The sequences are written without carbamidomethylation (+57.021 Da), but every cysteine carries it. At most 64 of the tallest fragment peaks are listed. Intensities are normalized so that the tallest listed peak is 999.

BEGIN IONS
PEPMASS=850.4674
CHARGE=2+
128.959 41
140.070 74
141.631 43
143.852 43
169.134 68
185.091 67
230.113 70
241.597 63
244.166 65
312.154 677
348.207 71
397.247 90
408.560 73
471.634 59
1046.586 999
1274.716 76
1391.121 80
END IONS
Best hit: QTPVDIPTLNYITPK
Estimated probability: 90%
Alternatives: -
Modifications: none
Calculated mass: 1698.9192 Da
Precursor error: +0.6 ppm
Bonds covered: 4 of 14
Order not shown by the fragments: Q1-T2, P3-V4, D5-I6, P7-T13, P14-K15
Identified fragments: 230.113 is b2 | 244.166 is y2 | 312.154 is internal PVD | 1046.586 is y9 | 1274.716 is y11

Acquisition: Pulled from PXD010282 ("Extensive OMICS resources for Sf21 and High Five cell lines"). The study covers Spodoptera frugiperda and Trichoplusia ni. The sample: strain: High Five; material: cells; extract: tryptic peptides, high pH reversed-phase prefractionated; method: MaxQuant Andromeda peak list, HCD FTMS. The enzyme used for digestion was trypsin. The peak lists were processed by MaxQuant, which moves fragments of known charge to their 1+ m/z.